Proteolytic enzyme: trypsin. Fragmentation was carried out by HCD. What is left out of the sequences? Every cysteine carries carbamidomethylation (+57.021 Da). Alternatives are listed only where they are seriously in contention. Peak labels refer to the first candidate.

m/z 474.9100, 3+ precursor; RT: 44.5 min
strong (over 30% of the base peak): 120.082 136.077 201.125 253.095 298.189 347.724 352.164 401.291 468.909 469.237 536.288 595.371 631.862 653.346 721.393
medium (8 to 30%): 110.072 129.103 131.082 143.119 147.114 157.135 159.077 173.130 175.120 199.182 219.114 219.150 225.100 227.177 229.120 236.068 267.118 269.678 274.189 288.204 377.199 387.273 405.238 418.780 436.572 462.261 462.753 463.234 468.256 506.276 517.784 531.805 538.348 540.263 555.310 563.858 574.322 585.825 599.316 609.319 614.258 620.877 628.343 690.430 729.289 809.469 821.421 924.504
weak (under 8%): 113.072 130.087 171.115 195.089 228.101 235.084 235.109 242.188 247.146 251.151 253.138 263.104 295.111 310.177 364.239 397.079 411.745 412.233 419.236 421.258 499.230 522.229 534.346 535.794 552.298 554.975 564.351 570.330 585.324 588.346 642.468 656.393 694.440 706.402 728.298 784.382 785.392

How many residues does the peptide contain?
Its length is 12 residues.

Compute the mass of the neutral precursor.
Multiplying (m/z − 1.00728) by 3 gives a neutral mass of 1421.708 Da.

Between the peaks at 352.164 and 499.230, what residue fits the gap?
The step is 147.066; phenylalanine (F) has residue mass 147.068 and matches it.

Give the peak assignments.
175.120 (y1+ +R), 288.204 (y2+ +I), 401.291 (y3+ +L), 538.348 (y4+ +H), 269.678 (y4++), 595.371 (y5+ +G), 298.189 (y5++), 694.440 (y6+ +V), 347.724 (y6++), 809.469 (y7+ +N(deam)), 405.238 (y7++), 924.504 (y8+ +D), 462.753 (y8++), 536.288 (y9++ +F), 585.825 (y10++ +V), 436.572 (y11+++ +H), 253.095 (b2+ +DH), 352.164 (b3+ +V), 499.230 (b4+ +F), 614.258 (b5+ +D), 729.289 (b6+ +N(deam)), 235.084 (b2-H2O+), 225.100 (a2+), 468.909 (precursor-H2O+++), 469.237 (precursor-NH3+++), 195.089 (int. GH), 199.182 (int. LI-CO), 219.150 (int. VF-CO), 227.177 (int. LI), 235.109 (int. FD-CO), 247.146 (int. VF), 251.151 (int. HL), 263.104 (int. FD), 364.239 (int. HLI), 421.258 (int. GHLI), 110.072 (immonium H), 120.082 (immonium F)

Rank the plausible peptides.
DHVFDN(deam)VGHLIR, 99%